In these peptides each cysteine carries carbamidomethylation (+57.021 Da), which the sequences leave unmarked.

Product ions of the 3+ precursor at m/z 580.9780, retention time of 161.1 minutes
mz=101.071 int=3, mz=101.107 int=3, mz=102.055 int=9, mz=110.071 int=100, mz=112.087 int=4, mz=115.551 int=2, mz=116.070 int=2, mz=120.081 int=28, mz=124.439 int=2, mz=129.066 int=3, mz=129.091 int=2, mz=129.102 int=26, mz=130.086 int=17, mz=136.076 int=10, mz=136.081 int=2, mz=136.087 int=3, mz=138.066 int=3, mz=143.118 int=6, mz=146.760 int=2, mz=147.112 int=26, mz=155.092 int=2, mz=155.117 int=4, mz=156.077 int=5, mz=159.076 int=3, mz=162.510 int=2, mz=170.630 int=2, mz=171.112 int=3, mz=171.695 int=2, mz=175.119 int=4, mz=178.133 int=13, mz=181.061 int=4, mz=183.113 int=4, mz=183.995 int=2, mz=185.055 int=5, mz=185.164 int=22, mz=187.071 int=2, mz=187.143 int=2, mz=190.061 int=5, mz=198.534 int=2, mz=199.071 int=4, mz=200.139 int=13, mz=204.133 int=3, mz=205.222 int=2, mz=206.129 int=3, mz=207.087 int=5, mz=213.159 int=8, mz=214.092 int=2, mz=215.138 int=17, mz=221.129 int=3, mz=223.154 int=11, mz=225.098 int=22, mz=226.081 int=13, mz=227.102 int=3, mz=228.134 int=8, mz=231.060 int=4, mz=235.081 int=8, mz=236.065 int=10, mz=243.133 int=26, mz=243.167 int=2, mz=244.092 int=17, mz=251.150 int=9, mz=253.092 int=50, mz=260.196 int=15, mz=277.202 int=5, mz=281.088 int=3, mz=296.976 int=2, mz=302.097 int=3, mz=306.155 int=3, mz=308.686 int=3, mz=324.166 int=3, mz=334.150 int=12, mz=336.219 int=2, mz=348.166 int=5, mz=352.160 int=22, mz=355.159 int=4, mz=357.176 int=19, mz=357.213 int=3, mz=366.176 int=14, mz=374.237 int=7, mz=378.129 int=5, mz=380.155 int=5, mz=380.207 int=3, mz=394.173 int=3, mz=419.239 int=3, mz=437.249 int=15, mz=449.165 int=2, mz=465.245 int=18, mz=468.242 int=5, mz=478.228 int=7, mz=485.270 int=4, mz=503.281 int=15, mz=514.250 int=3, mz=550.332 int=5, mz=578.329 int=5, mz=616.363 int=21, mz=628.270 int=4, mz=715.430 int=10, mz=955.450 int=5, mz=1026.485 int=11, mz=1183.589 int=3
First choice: IVDHLFDDAVIENLK (confidence 99%)
Matched intensity: 52%
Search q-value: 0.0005
From protein: Dolichyl-diphosphooligosaccharide--protein glycosyltransferase subunit 1 (Bma-ribo-1, A0A0K0JKY4)
Organism: Brugia malayi
Neutral mass: 1739.912 Da
Stretches of unproven order: I1-V2, D3-H4, F6-D8
Peaks accounted for: immonium K at 101.11, immonium E at 102.06, immonium H at 110.07, immonium F at 120.08, y1-H2O at 129.10, y1-NH3 at 130.09, y1 at 147.11, a2 at 185.16, b2 at 213.16, y2-NH3 at 243.17, y2 at 260.20, DDA internal at 302.10, y5 2+ at 308.69, VDH internal at 352.16, IEN internal at 357.18, y3-NH3 at 357.21, DHL internal at 366.18, y3 at 374.24, FDD internal at 378.13, a4 at 437.25, FDDA internal at 449.17, b4 at 465.25, b8 2+ at 478.23, y4-H2O at 485.27, y4 at 503.28, a5 at 550.33, b5 at 578.33, y5 at 616.36, y6 at 715.43, b8 at 955.45, b9 at 1026.49

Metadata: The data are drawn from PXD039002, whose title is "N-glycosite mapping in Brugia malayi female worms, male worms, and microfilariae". The biological material was derived from Brugia malayi. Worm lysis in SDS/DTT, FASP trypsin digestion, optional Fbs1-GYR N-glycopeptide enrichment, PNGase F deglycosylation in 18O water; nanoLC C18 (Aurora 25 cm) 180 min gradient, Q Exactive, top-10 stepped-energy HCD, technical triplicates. Recorded for this sample: material: whole worms; time: adult male; treatment: PNGase F deglycosylation in 18O water; extract: total tryptic peptides (no enrichment). Proteolytic enzyme: trypsin. Recorded on Q Exactive.